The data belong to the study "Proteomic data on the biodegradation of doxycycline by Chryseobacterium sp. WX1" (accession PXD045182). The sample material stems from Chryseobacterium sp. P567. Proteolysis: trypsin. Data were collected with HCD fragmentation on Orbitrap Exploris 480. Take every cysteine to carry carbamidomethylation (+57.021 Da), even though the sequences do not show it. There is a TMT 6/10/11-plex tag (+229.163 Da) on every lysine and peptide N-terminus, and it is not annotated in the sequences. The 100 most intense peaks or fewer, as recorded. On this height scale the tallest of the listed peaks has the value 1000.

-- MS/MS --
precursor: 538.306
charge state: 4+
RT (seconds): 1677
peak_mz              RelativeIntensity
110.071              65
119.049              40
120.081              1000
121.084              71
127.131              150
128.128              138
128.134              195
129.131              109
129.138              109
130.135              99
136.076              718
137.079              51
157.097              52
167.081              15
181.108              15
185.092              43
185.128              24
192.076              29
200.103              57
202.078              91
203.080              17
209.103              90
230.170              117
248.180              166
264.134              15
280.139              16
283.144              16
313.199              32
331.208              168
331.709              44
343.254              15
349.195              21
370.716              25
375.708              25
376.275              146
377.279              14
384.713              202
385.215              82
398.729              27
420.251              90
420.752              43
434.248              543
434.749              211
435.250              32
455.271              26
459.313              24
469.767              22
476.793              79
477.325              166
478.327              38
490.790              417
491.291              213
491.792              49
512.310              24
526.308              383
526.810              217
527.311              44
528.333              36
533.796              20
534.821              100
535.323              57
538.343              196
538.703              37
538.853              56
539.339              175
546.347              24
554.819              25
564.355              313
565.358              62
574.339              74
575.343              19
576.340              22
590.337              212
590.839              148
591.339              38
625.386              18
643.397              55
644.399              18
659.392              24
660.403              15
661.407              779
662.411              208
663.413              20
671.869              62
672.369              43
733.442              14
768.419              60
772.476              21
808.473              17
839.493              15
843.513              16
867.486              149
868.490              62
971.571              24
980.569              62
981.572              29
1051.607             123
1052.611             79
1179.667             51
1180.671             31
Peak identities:
110.071: immonium H
120.081: immonium F
121.084: immonium F isotope
127.131: reporter
128.128: reporter
128.134: reporter
129.131: reporter
129.138: reporter
130.135: reporter
136.076: immonium Y
137.079: immonium Y isotope
157.097: int PS-CO
167.081: int PS-H2O
181.108: int HA-CO
185.092: int PS
185.128: int IA
200.103: int AQ
209.103: int HA
230.170: intact tag
331.208: y4²⁺
331.709: y4²⁺ isotope
349.195: b5²⁺
375.708: b6-H2O²⁺
376.275: y1
377.279: y1 isotope
384.713: b6²⁺
385.215: b6²⁺ isotope
420.251: b2-H2O
434.248: b7²⁺
434.749: b7²⁺ isotope
435.250: b7²⁺ 2nd isotope
459.313: y2-H2O
477.325: y2
478.327: y2 isotope
490.790: b8²⁺
491.291: b8²⁺ isotope
491.792: b8²⁺ 2nd isotope
526.308: b9²⁺
526.810: b9²⁺ isotope
527.311: b9²⁺ 2nd isotope
546.347: y3-H2O
564.355: y3
565.358: y3 isotope
590.337: b10²⁺
590.839: b10²⁺ isotope
591.339: b10²⁺ 2nd isotope
643.397: y4-H2O
644.399: y4-H2O isotope
661.407: y4
662.411: y4 isotope
663.413: y4 2nd isotope
671.869: b11²⁺
672.369: b11²⁺ isotope
768.419: b6
808.473: y5
839.493: a7
867.486: b7
868.490: b7 isotope
980.569: b8
981.572: b8 isotope
1051.607: b9
1052.611: b9 isotope
1179.667: b10
1180.671: b10 isotope
Matches:
  AHASTAVIAQYFPSTK (high, 99%)
Elemental formula: C93[13C]8H158N22[15N]2O27
Monoisotopic mass: 2149.1937 Da
Bond coverage: 11 of 15
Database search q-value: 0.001